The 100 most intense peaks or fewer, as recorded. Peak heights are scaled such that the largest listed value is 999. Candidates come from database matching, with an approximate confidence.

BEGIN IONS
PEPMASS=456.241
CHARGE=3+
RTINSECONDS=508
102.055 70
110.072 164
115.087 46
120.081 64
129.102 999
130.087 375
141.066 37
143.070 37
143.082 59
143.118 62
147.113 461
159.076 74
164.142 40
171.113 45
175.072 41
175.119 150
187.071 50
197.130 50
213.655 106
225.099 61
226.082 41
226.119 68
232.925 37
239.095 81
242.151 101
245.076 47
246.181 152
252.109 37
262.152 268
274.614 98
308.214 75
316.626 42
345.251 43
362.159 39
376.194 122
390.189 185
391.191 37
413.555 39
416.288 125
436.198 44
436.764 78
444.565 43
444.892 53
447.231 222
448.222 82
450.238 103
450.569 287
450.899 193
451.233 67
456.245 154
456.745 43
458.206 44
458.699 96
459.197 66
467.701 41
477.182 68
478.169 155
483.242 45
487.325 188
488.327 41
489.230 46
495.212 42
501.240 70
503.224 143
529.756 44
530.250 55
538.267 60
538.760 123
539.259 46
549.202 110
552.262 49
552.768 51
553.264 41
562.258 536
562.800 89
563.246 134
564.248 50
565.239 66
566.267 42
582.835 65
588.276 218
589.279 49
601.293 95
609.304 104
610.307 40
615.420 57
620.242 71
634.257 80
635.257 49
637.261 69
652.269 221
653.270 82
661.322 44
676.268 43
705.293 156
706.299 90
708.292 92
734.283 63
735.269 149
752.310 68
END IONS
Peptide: QNHDAADKAAVVK, almost certain
Modifications: none
Molecular formula: C57H95N19O20
Monoisotopic mass: 1365.7001 Da
Share of listed intensity explained: 50%
Backbone bonds with an ion: 10 of 12
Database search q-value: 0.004
Protein's organism: Homo sapiens
Observed mass: 1365.701 Da
Specificity: one end was not made by the enzyme
Residues whose order the peaks leave open: H3-D4
Peak labels: 147.113 is y1, 246.181 is y2, 345.251 is y3, 416.288 is y4, 487.325 is y5, 615.420 is y6, 308.214 is y6(2+), 436.764 is y9(2+), 562.800 is y11(2+), 413.555 is y12(3+), 637.261 is b6, 752.310 is b7, 129.102 is y1-18, 130.087 is y1-17, 225.099 is b2-18, 226.082 is b2-17, 362.159 is b3-18, 477.182 is b4-18, 478.169 is b4-17, 239.095 is b4-18(2+), 549.202 is b5-17, 274.614 is b5-18(2+), 620.242 is b6-17, 734.283 is b7-18, 735.269 is b7-17, 467.701 is b9-17(2+), 503.224 is b10-17(2+), 552.262 is b11-18(2+), 552.768 is b11-17(2+), 450.238 is precursor-18(3+), 450.569 is precursor-17(3+), 456.245 is precursor(3+), 242.151 is int AAV, 110.072 is H immonium, 450.899 is precursor-17(3+) M+1, 451.233 is precursor-17(3+) M+2, 488.327 is y5 M+1, 553.264 is b11-17(2+) M+1

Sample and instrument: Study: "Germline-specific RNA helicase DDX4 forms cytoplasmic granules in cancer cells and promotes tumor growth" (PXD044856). Sampled organism(s): Homo sapiens. Sample details: treatment: anti-DDX4 immunoprecipitation; extract: immunoprecipitate. The digest was prepared with trypsin. Spectra from LTQ Orbitrap Elite, fragmentation method HCD.